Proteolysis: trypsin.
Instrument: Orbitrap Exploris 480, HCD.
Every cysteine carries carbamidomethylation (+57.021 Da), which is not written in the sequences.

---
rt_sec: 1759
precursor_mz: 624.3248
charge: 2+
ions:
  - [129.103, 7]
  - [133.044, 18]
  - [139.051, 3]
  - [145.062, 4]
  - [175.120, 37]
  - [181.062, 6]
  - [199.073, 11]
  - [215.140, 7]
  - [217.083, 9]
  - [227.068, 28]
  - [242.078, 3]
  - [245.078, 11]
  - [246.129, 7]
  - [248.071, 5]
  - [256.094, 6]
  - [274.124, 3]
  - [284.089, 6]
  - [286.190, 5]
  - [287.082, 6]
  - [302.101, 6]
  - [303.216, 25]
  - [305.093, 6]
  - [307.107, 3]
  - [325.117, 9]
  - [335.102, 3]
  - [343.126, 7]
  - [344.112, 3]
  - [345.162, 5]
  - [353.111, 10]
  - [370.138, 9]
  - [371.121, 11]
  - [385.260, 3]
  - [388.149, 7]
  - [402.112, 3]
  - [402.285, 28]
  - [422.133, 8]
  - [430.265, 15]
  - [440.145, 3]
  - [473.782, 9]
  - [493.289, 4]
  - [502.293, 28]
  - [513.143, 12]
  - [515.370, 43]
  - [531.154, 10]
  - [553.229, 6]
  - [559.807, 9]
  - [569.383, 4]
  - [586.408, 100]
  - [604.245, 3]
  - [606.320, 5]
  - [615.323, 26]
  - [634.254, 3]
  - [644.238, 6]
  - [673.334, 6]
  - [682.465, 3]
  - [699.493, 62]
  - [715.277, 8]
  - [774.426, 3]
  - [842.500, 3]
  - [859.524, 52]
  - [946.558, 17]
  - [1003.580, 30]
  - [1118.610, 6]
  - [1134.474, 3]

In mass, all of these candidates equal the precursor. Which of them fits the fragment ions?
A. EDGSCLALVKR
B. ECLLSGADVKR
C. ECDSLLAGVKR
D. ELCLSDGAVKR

A, namely EDGSCLALVKR. The b and y ions that match come to 16 for A, 5 for B, 5 for C and 5 for D.

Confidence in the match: confident, 99%
Peak identities: 133.044 (immonium C(cam)) | 145.062 (int(GS)) | 175.120 (y1) | 217.083 (a2) | 227.068 (b2-H2O) | 245.078 (b2) | 246.129 (int(CL-CO)) | 248.071 (int(SC)) | 274.124 (int(CL)) | 284.089 (b3-H2O) | 286.190 (y2-NH3) | 287.082 (int(GSC-H2O)) | 302.101 (b3) | 303.216 (y2) | 305.093 (int(GSC)) | 345.162 (int(CLA)) | 371.121 (b4-H2O) | 385.260 (y3-NH3) | 402.285 (y3) | 430.265 (y7++) | 473.782 (y8++) | 493.289 (y9-H2O++) | 502.293 (y9++) | 515.370 (y4) | 531.154 (b5-H2O) | 559.807 (y10++) | 569.383 (y5-NH3) | 586.408 (y5) | 615.323 (precursor-H2O++) | 644.238 (b6-H2O) | 682.465 (y6-NH3) | 699.493 (y6) | 715.277 (b7-H2O) | 842.500 (y7-NH3) | 859.524 (y7) | 946.558 (y8) | 1003.580 (y9) | 1118.610 (y10)